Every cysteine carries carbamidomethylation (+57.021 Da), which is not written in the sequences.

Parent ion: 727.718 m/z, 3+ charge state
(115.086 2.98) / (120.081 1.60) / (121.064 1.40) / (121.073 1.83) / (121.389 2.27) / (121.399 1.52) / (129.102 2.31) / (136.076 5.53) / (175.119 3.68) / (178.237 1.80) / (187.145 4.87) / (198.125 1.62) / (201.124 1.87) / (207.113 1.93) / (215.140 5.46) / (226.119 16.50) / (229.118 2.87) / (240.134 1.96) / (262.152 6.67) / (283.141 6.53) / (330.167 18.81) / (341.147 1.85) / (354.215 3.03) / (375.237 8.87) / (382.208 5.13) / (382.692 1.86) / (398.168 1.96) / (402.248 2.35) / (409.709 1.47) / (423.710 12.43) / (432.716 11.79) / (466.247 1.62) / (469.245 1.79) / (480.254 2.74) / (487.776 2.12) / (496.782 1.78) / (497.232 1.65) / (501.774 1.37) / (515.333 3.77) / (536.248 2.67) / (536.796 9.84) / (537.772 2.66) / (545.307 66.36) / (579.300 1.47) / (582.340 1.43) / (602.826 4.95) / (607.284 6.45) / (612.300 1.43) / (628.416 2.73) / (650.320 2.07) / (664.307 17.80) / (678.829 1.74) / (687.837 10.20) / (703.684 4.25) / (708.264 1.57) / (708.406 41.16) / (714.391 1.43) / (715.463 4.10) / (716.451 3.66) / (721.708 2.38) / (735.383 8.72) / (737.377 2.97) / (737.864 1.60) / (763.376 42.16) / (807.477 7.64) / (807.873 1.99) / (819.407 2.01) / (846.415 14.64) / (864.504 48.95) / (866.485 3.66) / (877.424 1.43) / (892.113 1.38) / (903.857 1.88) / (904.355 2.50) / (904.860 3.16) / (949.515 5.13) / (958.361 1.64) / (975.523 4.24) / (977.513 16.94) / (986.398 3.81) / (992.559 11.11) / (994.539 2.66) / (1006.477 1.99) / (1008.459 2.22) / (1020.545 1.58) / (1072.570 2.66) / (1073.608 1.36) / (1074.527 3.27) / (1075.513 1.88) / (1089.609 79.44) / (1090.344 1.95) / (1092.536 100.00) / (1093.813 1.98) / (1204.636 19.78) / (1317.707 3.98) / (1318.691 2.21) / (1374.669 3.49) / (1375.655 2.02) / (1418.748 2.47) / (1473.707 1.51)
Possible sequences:
* RESYAGVTLDPQGVYGIISR (confidence 0.99)
Precursor neutral mass: 2180.132 Da
Fragment matches:
136.076,Imm-Y
175.119,y1
187.145,int TL-CO
198.125,int PQ-CO
201.124,int VT
215.140,int TL
226.119,int PQ
229.118,int LD
262.152,y2
283.141,int PQG
330.167,int TLD
341.147,int DPQ
375.237,y3
382.208,int PQGV
398.168,int DPQG
423.710,b8-H2O++
432.716,b8++
480.254,b9-H2O++
487.776,y9-H2O++
496.782,y9++
536.248,b4
536.796,y10-NH3++
537.772,b10-H2O++
545.307,y10++
602.826,y11++
607.284,b5
650.320,b12-H2O++
664.307,b6
678.829,b13-H2O++
687.837,b13++
708.406,y6
721.708,prec-H2O+++
735.383,a7
737.377,b14++
763.376,b7
807.477,y7
846.415,b8-H2O
864.504,y8
949.515,a9
975.523,y9-NH3
977.513,b9
992.559,y9
1074.527,b10-H2O
1075.513,b10-NH3
1089.609,y10
1092.536,b10
1204.636,y11
1374.669,b13

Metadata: Peptides were generated by digestion with trypsin. Fragmentation was carried out by HCD, with Orbitrap Fusion Lumos as the instrument.